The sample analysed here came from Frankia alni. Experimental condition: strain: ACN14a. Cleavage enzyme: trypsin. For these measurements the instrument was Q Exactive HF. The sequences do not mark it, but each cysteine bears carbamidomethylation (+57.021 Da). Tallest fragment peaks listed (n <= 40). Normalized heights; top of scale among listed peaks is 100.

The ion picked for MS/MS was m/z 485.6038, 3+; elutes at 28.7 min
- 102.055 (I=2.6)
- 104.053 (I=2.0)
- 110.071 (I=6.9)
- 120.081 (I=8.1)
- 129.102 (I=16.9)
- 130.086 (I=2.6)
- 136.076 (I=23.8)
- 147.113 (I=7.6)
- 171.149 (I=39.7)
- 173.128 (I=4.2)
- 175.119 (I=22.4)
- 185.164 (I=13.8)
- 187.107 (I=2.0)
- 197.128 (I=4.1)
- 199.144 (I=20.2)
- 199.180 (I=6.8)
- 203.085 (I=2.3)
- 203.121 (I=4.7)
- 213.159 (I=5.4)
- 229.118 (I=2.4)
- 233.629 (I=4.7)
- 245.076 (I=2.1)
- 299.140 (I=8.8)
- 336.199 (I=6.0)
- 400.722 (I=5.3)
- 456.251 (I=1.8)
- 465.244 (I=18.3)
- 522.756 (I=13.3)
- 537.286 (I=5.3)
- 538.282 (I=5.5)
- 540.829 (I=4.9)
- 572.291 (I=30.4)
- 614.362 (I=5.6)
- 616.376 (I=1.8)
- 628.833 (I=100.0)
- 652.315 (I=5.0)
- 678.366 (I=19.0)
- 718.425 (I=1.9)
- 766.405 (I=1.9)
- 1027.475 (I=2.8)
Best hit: VVLVDEEGRSPVR
Assignment confidence: almost certain, 99%
Elemental formula: C62H107N19O21; Precursor mass error: +0.5 ppm; Share of listed intensity explained: 69%; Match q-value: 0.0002; Measured neutral mass: 1453.790 Da; Order not shown by the fragments: G8-V12
Ion assignments: 102.055 immonium E; 171.149 a2; 175.119 y1; 185.164 internal-VL-CO; 197.128 internal-PV; 199.144 b2; 213.159 internal-VL; 245.076 internal-DE; 336.199 y6++; 400.722 y7++; 465.244 y8++; 522.756 y9++; 572.291 y10++; 628.833 y11++; 678.366 y12++; 766.405 b7-H2O; 1027.475 y9-NH3